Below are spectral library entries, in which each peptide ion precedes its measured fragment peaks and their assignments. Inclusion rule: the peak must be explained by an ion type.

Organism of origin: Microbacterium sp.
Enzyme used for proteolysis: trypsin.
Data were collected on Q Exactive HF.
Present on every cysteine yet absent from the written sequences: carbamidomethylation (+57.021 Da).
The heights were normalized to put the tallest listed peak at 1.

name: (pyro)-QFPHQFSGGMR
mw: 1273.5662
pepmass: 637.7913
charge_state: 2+
mz_values: [110.072,158.094,175.120,231.115,363.175,465.226,493.219,507.236,510.251,621.274,654.308,782.364,919.433]
intensity_values: [1.00,0.16,0.71,0.19,0.16,0.23,0.19,0.17,0.24,0.27,0.85,0.88,0.15]
ann: ["imm. H","y1-NH3","y1","a2","y3","a4","b4","y5","FPHQ internal","b5","y6","y7","y8"]
Estimated probability: 99%

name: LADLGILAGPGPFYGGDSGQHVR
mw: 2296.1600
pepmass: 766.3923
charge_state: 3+
mz_values: [171.112,175.119,185.128,274.187,283.139,284.195,286.139,300.156,399.224,411.251,470.261,583.344,683.359,912.432,1075.491,1319.603,1376.626,1473.706]
intensity_values: [0.16,0.68,0.19,0.11,0.10,0.29,0.17,0.89,0.15,0.11,0.38,0.34,0.44,1.00,0.58,0.34,0.18,0.14]
ann: ["LG internal","y1","b2","y2","AGPG internal","LGI internal","DLG internal","b3","DLGI internal","y3","b5","b6","y6","y9","y10","y12","y13","y14"]
Estimated probability: 99%

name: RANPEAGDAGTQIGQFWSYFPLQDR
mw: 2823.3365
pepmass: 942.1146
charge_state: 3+
mz_values: [201.088,230.113,242.149,287.136,298.140,342.189,568.291,628.340,639.317,775.415,811.372,882.409,938.474,1025.514,1040.480,1168.537,1211.586,1253.624,1281.628,1338.641,1358.659,1543.744,1544.741]
intensity_values: [0.06,0.08,0.06,0.07,0.11,0.12,0.08,1.00,0.08,0.45,0.27,0.20,0.40,0.66,0.07,0.36,0.47,0.11,0.20,0.10,0.25,0.24,0.28]
ann: ["EA internal","TQ internal","QI internal","GTQ internal","PEA internal","b3","b5","y5","b6","y6","b8","b9","y7","y8","b11","b12","y9","a13","b13","b14","y10","y12","y12 isotope"]
Estimated probability: 90%